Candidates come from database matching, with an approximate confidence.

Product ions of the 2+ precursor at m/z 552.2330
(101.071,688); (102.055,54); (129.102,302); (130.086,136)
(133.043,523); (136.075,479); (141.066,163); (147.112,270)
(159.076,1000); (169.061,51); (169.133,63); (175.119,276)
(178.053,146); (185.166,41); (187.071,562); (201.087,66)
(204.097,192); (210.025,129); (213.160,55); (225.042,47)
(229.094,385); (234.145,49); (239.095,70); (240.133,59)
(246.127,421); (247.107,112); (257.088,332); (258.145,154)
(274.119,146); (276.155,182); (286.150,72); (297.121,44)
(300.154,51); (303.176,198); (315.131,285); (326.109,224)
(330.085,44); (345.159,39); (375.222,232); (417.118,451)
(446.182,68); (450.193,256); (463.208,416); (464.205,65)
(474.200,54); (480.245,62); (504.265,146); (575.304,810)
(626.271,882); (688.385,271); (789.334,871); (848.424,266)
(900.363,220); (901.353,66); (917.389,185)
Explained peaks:
- 159.076: a2
- 626.271: y4
- 789.334: y5
- 101.071: imm(Q)
- 187.071: b2
- 133.043: imm(C(cam))
- 136.075: imm(Y)
- 463.208: y3
- 315.131: b3
- 175.119: y1
- 900.363: y6-NH3
- 303.176: y2
- 917.389: y6
- 286.150: y2-NH3
- 446.182: y3-NH3
- 169.061: b2-H2O
- 297.121: b3-H2O
Call: DAQYYC[+57.0215]QR
Confidence: high, 99%
Alternatives: none
Mods: carbamidomethylation on C6
Formula: C46H66N14O16S
Monoisotopic mass: 1102.4502 Da
Explained intensity: 51%
Cleavages seen: 6 of 7
Protein match: Protein SGT1 homolog (SUGT1, Q9Y2Z0)
Precursor neutral mass: 1102.451 Da

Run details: The sample originates from Homo sapiens. Proteins were subjected to digestion with trypsin. Spectra were acquired by HCD fragmentation; the instrument was Q Exactive.